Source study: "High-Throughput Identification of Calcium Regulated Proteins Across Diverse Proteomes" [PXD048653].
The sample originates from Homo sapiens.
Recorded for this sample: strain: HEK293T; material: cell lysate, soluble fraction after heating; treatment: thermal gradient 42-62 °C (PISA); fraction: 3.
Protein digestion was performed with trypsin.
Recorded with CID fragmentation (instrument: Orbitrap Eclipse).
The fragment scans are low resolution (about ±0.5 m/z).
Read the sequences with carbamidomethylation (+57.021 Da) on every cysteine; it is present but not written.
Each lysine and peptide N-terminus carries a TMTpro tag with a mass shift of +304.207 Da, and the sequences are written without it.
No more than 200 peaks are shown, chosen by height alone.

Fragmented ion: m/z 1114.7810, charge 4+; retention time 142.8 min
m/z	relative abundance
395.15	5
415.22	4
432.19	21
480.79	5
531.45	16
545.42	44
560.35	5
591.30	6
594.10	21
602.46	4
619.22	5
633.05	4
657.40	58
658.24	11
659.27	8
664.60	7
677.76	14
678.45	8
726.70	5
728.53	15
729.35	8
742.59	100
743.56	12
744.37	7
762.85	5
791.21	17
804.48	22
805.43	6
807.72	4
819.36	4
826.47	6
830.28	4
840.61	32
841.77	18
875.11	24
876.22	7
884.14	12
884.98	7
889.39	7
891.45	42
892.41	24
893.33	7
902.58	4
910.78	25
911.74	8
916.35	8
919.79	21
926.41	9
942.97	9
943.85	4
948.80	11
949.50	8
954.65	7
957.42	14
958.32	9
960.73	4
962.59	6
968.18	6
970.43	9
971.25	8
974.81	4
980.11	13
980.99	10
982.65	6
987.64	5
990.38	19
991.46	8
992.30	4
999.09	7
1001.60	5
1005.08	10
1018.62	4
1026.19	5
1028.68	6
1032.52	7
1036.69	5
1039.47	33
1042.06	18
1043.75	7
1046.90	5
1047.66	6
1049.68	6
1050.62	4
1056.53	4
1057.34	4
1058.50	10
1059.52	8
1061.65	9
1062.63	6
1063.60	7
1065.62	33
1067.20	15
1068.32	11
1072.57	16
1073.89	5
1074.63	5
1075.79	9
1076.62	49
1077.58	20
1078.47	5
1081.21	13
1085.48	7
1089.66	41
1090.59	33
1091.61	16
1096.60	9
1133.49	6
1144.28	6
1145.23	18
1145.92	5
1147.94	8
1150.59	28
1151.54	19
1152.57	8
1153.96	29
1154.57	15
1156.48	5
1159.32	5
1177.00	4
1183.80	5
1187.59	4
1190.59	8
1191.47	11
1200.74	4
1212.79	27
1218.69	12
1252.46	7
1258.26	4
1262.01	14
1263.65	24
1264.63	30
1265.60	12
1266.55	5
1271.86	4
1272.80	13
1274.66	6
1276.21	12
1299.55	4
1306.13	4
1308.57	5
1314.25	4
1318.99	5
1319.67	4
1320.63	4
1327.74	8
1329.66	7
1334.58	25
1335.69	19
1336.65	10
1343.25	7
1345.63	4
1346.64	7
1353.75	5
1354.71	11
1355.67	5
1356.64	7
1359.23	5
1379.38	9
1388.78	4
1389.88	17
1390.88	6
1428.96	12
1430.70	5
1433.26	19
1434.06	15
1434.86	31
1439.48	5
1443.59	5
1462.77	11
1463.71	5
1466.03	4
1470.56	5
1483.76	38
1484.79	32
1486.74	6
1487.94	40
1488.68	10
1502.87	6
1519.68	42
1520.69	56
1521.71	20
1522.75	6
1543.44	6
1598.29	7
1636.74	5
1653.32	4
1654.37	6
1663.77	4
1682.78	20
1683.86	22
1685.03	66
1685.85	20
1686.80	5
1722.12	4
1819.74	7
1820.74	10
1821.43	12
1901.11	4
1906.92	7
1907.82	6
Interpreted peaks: 432.19: y3; 560.35: y4; 657.40: y5; 804.48: y6; 891.45: y7; 990.38: y8; 1150.59: y9; 1263.65: y10; 1334.58: y11; 1462.77: y12; 1519.68: y13; 1682.78: y14; 1819.74: y15; 1906.92: y16; 1190.59: y20(2+); 545.42: b7(2+); 594.10: b8(2+); 1354.71: b10; 1483.76: b11; 742.59: b11(2+); 791.21: b12(2+); 840.61: b13(2+); 884.14: b14(2+); 957.42: b15(2+); 1039.47: b16(2+); 1153.96: b18(2+); 980.11: b23(3+); 1065.62: b26(3+); 1067.20: y18-18(2+); 1072.57: b7-17; 1089.66: b7 or b17(2+); 658.24: y5 13C; 805.43: y6 13C; 892.41: y7 13C; 991.46: y8 13C; 1151.54: y9 13C; 1335.69: y11 13C; 1355.67: b10 13C; 1463.71: y12 13C; 1484.79: b11 13C; 1683.86: y14 13C; 1907.82: y16 13C
Shortlist:
#1 ERPGSEEPPAEPVSFYTQPFSHYGQALCVSFPQPCR (confidence 0.99)
Monoisotopic mass: 4455.1013 Da
Share of listed intensity explained: 39%
Backbone bonds with an ion: 24 of 35
Source protein: Aminopeptidase B (RNPEP, Q9H4A4)
Location: 96-131
Organism: Homo sapiens
Precursor neutral mass: 4455.095 Da
Order not shown by the fragments: E1-E7, P9-A10, T17-Q18, P19-F20, P34-R36